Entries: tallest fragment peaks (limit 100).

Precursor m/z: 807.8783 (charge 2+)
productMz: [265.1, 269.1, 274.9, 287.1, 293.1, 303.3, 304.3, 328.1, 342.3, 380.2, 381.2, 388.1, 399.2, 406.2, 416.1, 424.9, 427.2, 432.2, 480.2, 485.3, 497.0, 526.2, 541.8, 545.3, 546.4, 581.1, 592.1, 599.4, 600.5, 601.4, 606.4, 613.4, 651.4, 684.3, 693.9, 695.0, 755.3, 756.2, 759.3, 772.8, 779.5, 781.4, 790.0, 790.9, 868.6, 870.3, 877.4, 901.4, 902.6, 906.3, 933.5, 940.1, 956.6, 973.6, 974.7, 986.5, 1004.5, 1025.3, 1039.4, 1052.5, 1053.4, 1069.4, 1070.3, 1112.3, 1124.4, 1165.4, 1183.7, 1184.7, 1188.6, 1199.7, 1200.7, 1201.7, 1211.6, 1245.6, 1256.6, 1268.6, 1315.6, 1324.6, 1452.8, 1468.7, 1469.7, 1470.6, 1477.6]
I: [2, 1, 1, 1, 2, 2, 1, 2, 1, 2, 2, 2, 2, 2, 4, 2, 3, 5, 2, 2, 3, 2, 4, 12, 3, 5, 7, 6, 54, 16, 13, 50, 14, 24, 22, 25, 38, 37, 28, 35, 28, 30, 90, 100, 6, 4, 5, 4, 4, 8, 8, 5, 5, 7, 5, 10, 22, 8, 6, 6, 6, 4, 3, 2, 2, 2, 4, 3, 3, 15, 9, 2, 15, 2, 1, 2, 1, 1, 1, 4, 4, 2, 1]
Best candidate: (fo)-EEEPENNTVIEGVK
Confidence: 75%
Also possible: none
Measured neutral mass: 1613.742 Da
Assigned peaks:
mz,ion
600.5,y11++
1199.7,y11
545.3,y5
1200.7,y11 isotope
973.6,y9
1052.5,b9-H2O
956.6,y9-NH3
432.2,y4
974.7,y9 isotope
1183.7,b10
416.1,b3
870.3,b7
1468.7,b13
546.4,y5 isotope
1184.7,b10 isotope
485.3,a4
1165.4,b10-H2O

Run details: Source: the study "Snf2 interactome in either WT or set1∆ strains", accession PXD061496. The sample originates from Saccharomyces cerevisiae. Protein cleavage by trypsin. Spectrometer: Orbitrap Fusion. Fragments were measured at unit resolution, so match them within 0.5 m/z.